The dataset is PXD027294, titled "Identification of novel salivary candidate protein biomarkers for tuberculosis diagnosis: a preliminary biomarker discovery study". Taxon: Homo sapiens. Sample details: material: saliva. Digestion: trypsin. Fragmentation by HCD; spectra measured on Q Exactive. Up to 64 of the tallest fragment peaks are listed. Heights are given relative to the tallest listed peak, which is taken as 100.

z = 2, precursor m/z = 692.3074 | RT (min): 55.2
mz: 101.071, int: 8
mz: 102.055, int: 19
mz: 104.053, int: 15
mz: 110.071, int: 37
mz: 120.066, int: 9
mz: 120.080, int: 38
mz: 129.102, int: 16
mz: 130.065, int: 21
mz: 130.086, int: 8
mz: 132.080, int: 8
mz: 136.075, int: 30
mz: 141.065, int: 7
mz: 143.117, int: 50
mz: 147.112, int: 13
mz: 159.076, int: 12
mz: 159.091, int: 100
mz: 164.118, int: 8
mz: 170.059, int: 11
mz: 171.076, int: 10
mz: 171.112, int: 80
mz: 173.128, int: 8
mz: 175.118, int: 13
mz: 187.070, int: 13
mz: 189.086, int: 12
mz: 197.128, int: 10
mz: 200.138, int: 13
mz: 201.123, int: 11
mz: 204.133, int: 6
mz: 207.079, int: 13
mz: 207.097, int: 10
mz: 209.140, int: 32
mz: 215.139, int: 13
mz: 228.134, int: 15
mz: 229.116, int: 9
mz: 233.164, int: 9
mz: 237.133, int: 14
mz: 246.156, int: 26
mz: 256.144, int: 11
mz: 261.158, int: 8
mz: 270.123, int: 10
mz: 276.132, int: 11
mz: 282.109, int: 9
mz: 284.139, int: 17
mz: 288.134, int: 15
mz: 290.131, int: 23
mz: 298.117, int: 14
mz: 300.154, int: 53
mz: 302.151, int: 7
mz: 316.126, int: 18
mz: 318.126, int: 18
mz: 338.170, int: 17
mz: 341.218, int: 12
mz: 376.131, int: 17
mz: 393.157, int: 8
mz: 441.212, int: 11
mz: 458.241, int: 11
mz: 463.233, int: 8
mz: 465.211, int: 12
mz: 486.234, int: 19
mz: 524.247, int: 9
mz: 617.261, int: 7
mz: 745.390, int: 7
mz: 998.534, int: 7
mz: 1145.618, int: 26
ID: WGDAGAEYVVEST
Probability correct: 50%
Could also be: nothing close
Neutral mass: 1382.600 Da
Peak labels: y1-H2O = 102.055, y1 = 120.066, Imm-Y = 136.075, Imm-W = 159.091, y2-H2O = 189.086, y2 = 207.097, y3-H2O = 318.126